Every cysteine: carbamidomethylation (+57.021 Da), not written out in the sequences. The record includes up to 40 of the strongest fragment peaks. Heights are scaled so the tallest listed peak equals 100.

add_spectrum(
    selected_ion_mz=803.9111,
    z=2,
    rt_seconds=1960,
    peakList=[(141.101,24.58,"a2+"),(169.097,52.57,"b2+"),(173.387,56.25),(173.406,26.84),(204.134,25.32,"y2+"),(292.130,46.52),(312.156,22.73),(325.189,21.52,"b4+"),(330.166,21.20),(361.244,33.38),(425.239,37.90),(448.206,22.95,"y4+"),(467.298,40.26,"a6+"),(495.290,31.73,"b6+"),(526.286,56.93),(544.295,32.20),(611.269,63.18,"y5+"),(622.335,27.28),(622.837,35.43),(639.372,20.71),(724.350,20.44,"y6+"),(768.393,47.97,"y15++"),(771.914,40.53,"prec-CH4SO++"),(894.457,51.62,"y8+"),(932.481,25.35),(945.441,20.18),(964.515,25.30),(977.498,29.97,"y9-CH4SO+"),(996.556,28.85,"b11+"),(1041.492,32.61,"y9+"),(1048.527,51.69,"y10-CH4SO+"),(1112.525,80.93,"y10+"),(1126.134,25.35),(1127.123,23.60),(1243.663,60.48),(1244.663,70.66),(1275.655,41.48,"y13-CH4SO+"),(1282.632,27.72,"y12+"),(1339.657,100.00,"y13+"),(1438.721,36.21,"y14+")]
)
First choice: APVGGIAM[Oxidation]GLIYEDGK
Est. probability: 0.99
Formula: C71H115N17O23S | Theoretical neutral mass: 1605.8072 Da | Protein's organism: Ferrimicrobium acidiphilum | Residues the ladder does not order: G5-I6, G9-L10, E13-D14, G15-K16

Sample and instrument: Source species: Ferrimicrobium acidiphilum DSM 19497. Recorded for this sample: run type: fraction series; strain: DSM 19497; material: cells; fraction: basic reverse phase fraction 09. Peptides were generated by digestion with trypsin. The peptide ions were fragmented by HCD; the mass spectrometer was Orbitrap Fusion.